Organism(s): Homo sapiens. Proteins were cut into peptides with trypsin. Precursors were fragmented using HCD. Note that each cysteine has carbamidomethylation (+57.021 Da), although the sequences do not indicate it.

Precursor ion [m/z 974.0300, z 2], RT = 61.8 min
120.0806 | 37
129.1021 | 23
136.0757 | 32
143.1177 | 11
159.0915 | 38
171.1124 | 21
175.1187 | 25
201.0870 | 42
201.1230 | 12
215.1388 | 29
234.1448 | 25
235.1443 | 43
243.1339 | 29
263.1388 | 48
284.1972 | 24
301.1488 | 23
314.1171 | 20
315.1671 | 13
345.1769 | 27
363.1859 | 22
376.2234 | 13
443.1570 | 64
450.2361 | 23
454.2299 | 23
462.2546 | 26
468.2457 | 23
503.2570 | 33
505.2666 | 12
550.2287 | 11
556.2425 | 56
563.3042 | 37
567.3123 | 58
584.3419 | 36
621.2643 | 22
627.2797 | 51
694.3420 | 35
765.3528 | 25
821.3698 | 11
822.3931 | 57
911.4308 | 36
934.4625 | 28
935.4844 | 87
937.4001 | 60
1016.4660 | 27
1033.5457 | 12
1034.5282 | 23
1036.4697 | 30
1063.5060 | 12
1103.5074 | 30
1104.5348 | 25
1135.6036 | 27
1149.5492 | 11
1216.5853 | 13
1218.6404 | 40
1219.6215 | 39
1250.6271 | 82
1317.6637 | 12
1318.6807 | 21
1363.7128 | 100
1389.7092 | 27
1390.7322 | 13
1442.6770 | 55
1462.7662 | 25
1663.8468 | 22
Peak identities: 129.1021 y1-H2O, 143.1177 a2, 171.1124 b2, 234.1448 y2, 284.1972 b3, 301.1488 internal SNV, 315.1671 internal LSN, 345.1769 y3-H2O, 363.1859 y3, 462.2546 y4, 468.2457 b5-NH3, 563.3042 y5, 567.3123 b6-NH3, 584.3419 b6, 694.3420 y6, 822.3931 y7, 935.4844 y8, 1135.6036 y10, 1250.6271 y11, 1363.7128 y12, 1462.7662 y13, 1663.8468 y15
Putative IDs:
1) GLLSNVIDSLLQMTVESK | 99%
Modified residues: none | Elemental formula: C84H147N21O29S | Calculated monoisotopic mass: 1946.0394 Da | Protein match: Coiled-coil domain-containing protein 138 (CCDC138, Q96M89) | Position in protein: 548-565 | Organism: Homo sapiens | Stretches of unproven order: G1-L2, S4-N5, S9-L10, S17-K18